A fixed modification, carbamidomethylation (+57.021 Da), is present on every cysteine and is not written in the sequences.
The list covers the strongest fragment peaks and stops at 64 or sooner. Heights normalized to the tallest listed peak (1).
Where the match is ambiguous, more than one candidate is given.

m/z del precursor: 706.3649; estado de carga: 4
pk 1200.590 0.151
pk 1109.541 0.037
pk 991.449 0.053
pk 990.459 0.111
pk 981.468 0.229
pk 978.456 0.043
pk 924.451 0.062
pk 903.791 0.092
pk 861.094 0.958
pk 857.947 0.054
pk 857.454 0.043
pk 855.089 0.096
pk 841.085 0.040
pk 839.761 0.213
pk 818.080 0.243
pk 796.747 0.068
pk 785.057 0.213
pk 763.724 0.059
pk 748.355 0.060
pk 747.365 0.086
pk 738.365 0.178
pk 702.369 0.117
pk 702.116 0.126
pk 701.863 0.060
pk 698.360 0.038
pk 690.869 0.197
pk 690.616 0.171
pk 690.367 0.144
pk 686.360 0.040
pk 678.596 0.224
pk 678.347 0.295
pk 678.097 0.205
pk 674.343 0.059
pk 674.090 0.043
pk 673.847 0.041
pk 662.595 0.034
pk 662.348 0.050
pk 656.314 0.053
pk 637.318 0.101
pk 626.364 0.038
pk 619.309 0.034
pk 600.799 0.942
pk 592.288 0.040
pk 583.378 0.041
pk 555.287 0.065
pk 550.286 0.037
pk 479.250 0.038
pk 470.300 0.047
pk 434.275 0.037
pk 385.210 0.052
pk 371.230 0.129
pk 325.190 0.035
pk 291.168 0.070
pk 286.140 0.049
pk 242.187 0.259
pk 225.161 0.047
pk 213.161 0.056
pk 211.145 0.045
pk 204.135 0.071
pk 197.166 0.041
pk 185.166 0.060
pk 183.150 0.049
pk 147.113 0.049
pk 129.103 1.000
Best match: LKEVLQRPASIM[Oxidation]ESDKGWTSASTSGK
Estimated probability: 99%
Could also be: -
Mods: oxidation on M12 | Monoisotopic mass: 2821.4280 Da | Cleavages seen: 17 of 25 | From protein: Parathyroid hormone/parathyroid hormone-related peptide receptor (PTH1R, Q03431) | Protein's organism: Homo sapiens | Residues whose order the peaks leave open: Q6-R7, P8-E13, S14-D15, S22-T23
What each peak is: 129.103 = y1-H2O; 147.113 = y1; 185.166 = internal VL-CO; 204.135 = y2; 213.161 = internal VL; 225.161 = b2-NH3; 242.187 = b2; 291.168 = y3; 371.230 = b3; 434.275 = b7++; 470.300 = b4; 479.250 = y5; 550.286 = y6; 555.287 = y11++; 583.378 = b5; 619.309 = y7-H2O; 637.318 = y7; 656.314 = y13++; 678.097 = y25++++; 678.347 = y25++++ iso1; 678.596 = y25++++ iso2; 690.367 = prec-CH4SO++++; 690.616 = prec-CH4SO++++ iso1; 690.869 = prec-CH4SO++++ iso2; 701.863 = prec-H2O++++; 702.116 = prec-NH3++++; 702.369 = prec-NH3++++ iso1; 738.365 = y8; 747.365 = y21+++; 785.057 = y22+++; 818.080 = y23+++; 857.454 = b15++; 861.094 = y24+++; 903.791 = y25+++; 924.451 = y9; 978.456 = y19++; 981.468 = y10

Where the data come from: This one is from Homo sapiens. Cleaved with trypsin. Fragmentation: HCD.